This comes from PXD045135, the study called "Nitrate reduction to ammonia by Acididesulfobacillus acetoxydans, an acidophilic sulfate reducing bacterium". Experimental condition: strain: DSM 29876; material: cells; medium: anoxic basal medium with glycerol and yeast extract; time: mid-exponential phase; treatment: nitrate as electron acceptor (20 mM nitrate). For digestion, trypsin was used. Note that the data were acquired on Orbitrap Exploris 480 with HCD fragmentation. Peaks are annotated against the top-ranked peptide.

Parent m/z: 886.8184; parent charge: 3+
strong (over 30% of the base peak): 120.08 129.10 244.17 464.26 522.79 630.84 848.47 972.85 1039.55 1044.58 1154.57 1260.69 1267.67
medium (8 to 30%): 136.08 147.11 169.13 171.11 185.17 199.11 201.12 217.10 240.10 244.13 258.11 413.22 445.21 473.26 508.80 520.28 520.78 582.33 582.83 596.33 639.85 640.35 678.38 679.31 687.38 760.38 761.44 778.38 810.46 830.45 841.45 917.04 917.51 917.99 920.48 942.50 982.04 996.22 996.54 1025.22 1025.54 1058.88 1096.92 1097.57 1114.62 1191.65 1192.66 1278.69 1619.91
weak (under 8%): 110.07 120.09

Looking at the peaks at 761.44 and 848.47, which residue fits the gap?
The gap comes to 87.03. The residue that fits is serine (S), residue mass 87.03.

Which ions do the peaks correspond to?
147.11 y1 +K | 244.17 y2 +P | 678.38 y6 | 841.45 y7 +Y | 942.50 y8 +T | 1039.55 y9 +P | 520.28 y9++ | 1154.57 y10 +D | 1267.67 y11 +L | 464.26 b5 | 761.44 b8 +PSL | 848.47 b9 +S | 473.26 b10++ +P | 1044.58 b11 +V | 522.79 b11++ | 1191.65 b12 +F | 596.33 b12++ | 1278.69 b13 +S | 639.85 b13++ | 810.46 b16++ +ILD | 830.45 b9-H2O | 1260.69 b13-H2O | 630.84 b13-H2O++ | 687.38 b14-H2O++ | 129.10 a2 | 171.11 int. GI | 199.11 int. PT | 201.12 int. SL | 110.07 imm(H) | 120.08 imm(F) | 136.08 imm(Y) | 520.78 y9++ isotope | 640.35 b13++ isotope | 1192.66 b12 isotope

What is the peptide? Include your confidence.
#1 VGIGHPSLSPVFSILDPTYTFSVPK: firm